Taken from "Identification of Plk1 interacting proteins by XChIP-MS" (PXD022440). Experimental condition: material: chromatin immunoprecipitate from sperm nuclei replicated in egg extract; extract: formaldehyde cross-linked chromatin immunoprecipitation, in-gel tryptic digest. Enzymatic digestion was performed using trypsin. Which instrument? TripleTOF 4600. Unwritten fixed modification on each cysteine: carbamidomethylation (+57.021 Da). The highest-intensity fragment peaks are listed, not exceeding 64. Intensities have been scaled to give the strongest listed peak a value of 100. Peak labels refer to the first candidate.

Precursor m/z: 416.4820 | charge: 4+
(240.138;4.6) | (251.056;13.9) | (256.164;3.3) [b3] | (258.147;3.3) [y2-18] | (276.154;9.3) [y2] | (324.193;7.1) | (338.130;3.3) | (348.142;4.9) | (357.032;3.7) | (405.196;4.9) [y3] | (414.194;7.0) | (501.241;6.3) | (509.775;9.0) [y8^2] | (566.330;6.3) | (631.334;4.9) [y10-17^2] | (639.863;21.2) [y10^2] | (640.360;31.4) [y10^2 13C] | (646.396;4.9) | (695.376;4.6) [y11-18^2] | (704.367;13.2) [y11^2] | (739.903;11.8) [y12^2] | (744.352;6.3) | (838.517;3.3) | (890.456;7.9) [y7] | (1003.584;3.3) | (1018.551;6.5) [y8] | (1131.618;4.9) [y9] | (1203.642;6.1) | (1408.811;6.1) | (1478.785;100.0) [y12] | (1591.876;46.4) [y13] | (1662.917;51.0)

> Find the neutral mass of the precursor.
A neutral mass of 1661.899 Da follows from (m/z − 1.00728) × 4.

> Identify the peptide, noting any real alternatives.
ALAEFLKDEIKEEK, probability 99%

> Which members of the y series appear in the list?
y2, y3, y7, y8, y9, y10, y11, y12 and y13.

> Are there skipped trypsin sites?
It contains 2, located after K7 and K11.